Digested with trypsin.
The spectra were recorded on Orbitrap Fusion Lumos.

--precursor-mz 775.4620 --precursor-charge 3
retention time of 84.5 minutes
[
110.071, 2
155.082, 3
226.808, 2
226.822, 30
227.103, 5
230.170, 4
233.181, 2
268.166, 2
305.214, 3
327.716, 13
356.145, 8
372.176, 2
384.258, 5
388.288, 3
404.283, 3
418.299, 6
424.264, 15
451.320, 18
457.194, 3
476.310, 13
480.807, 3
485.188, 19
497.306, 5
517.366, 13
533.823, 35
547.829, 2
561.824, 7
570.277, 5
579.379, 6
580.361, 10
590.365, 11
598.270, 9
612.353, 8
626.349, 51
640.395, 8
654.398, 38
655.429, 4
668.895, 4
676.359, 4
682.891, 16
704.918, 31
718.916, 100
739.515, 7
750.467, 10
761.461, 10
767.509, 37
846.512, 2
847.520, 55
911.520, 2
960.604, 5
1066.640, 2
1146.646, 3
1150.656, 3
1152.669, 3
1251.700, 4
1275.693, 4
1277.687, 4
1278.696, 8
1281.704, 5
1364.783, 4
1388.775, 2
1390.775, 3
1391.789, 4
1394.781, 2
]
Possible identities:
  [TMTpro]-LVHIPEEELLPGLEK[TMTpro], probability 0.99
PTMs: a TMTpro tag on the N-terminus and a TMTpro tag on K15
Calculated mass: 2323.3648 Da
Error: -0.3 ppm
Matched intensity: 46%
Bonds covered: 12 of 14
Neutral mass: 2323.364 Da
Order not fixed by the main ion series: P5-E6, G12-L13
Marked peaks:
ion	m/z
y1	451.320
y2	580.361
y4	750.467
y5	847.520
y5(2+)	424.264
y6	960.604
y6(2+)	480.807
b1	418.299
b2	517.366
b3(2+)	327.716
b4	767.509
b4(2+)	384.258
b6(2+)	497.306
b7(2+)	561.824
b8	1251.700
b8(2+)	626.349
b9	1364.783
b9(2+)	682.891
a4	739.515
int. LPG	268.166
int. PEE	356.145
int. EEL	372.176
int. PEEE	485.188
int. PEEEL	598.270
immonium H	110.071
intact tag	305.214